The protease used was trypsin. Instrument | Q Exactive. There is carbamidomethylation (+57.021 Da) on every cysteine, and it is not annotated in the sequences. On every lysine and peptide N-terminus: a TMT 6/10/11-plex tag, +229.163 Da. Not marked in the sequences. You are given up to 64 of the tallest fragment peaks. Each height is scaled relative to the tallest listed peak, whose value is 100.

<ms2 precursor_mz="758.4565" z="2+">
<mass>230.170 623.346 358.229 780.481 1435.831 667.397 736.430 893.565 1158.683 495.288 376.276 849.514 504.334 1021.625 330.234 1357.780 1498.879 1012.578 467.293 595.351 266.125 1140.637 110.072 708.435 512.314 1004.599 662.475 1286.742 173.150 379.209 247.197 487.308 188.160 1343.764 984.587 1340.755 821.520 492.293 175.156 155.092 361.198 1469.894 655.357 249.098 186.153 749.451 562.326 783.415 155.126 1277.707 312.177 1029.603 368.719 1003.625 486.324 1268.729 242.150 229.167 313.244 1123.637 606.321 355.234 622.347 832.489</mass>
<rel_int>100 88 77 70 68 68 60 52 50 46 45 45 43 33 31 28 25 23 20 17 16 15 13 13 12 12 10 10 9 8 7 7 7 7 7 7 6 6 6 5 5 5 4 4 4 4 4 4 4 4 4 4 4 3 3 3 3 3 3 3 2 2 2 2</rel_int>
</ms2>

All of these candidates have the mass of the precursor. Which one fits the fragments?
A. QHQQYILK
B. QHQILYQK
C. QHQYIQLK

The answer is B. Per candidate, the matched b and y ions number 8 for A, 15 for B and 8 for C.

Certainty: confident
Fragment annotation: 230.170 [cleaved tag]; 623.346 [b3]; 358.229 [b1]; 780.481 [y4]; 667.397 [y3]; 736.430 [b4]; 893.565 [y5]; 1158.683 [y7]; 495.288 [b2]; 376.276 [y1]; 849.514 [b5]; 504.334 [y2]; 1021.625 [y6]; 330.234 [a1]; 1012.578 [b6]; 467.293 [a2]; 595.351 [a3]; 266.125 [internal HQ]; 1140.637 [b7]; 110.072 [Imm-H]; 708.435 [a4]; 1004.599 [y6-NH3]; 379.209 [internal HQI]; 487.308 [y2-NH3]; 984.587 [a6]; 821.520 [a5]; 492.293 [internal HQIL]; 749.451 [prec-H2O++]; 368.719 [b4++]; 486.324 [y2-H2O]; 242.150 [internal QI]; 606.321 [b3-NH3]; 355.234 [internal QIL]; 832.489 [b5-NH3]